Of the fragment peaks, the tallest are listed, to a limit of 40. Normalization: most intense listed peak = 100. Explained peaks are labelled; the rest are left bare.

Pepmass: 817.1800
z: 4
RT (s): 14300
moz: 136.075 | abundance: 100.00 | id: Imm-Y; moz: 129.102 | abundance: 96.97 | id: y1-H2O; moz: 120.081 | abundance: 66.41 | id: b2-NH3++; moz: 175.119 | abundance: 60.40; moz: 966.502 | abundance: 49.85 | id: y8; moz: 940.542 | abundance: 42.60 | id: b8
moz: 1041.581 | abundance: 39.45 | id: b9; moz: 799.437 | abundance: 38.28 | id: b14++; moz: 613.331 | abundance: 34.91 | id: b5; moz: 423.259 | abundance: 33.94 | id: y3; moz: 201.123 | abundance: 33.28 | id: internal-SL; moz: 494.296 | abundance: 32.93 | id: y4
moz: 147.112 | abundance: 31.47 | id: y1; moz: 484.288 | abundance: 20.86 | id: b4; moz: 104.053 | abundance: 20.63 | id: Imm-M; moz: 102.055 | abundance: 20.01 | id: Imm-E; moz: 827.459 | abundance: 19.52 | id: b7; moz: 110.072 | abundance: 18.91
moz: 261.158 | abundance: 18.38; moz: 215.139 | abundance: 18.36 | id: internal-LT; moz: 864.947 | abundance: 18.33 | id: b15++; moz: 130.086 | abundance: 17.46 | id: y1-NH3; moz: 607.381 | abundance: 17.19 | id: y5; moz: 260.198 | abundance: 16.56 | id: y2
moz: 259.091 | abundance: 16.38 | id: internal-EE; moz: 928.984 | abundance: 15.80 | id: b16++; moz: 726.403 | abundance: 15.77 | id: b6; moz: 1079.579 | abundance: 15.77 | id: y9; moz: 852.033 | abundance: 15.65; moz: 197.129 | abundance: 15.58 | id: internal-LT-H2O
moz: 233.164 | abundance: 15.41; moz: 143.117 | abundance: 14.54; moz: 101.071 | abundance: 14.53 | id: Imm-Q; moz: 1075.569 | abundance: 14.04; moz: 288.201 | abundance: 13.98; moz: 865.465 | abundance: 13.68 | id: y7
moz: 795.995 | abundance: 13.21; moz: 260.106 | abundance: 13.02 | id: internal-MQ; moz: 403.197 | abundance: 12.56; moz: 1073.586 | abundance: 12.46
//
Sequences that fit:
- RVLDELTLTKADLEMQIESLTEELAYLK isolated at M+1, probability 0.75
- RVLDELTLTKADLEMQ[Deamidated]IESLTEELAYLK, probability 0.15
A deamidated peptide is hard to tell from a heavier isotope of the unmodified one.
Protein match: Keratin, type I cytoskeletal 10 (KRT10, P13645)
Protein positions: 257-284
Protein's organism: Homo sapiens
Neutral mass: 3264.691 Da (M+1 peak)

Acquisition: The sample derives from Homo sapiens. Experimental condition: material: primary fibroblasts; treatment: untreated control; extract: nuclear protein fraction; method: LC-MS/MS Q Exactive, data-dependent, label-free. Cleaved with trypsin. Fragmentation type: HCD.